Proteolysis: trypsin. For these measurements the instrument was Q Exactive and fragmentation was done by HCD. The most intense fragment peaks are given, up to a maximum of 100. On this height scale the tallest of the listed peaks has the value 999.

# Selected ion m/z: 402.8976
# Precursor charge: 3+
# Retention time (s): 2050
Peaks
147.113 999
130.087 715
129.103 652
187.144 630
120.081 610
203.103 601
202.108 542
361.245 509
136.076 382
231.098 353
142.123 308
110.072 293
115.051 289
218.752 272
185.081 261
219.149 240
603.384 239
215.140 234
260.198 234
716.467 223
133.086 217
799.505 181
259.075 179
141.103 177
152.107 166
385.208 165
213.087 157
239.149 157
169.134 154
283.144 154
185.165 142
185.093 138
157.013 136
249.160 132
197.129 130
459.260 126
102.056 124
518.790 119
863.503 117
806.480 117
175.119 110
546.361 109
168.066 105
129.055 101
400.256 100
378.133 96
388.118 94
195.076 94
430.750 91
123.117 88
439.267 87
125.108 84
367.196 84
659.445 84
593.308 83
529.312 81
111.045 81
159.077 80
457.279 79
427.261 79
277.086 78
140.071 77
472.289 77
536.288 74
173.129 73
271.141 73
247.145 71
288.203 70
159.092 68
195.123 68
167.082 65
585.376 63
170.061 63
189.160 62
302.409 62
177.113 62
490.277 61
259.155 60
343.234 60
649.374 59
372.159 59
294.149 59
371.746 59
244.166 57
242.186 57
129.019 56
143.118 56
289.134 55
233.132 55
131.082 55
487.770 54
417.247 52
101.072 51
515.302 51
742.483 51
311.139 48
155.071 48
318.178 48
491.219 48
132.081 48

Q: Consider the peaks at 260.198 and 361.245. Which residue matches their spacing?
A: The spacing comes out at 101.047. That corresponds to threonine (T), residue mass 101.048.

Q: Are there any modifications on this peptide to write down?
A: The answer is yes: oxidation on M4 and a diglycine remnant of ubiquitin on K6.

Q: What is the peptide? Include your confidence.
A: LTEM[+15.9949]LK[+114.0429]TIK
How sure: very high, 99%

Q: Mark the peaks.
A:
m/z 102.056: immonium E
m/z 129.103: y1-H2O
m/z 130.087: y1-NH3
m/z 147.113: y1
m/z 187.144: a2
m/z 197.129: b2-H2O
m/z 215.140: b2
m/z 242.186: y2-H2O
m/z 260.198: y2
m/z 343.234: y3-H2O
m/z 361.245: y3
m/z 378.133: int(TEM[+15.9949])
m/z 439.267: int(LK[+114.0429]T-H2O)
m/z 457.279: int(LK[+114.0429]T)
m/z 487.770: y7-H2O++
m/z 491.219: b4
m/z 585.376: y4-H2O
m/z 603.384: y4
m/z 716.467: y5
m/z 799.505: y6-CH4SO
m/z 863.503: y6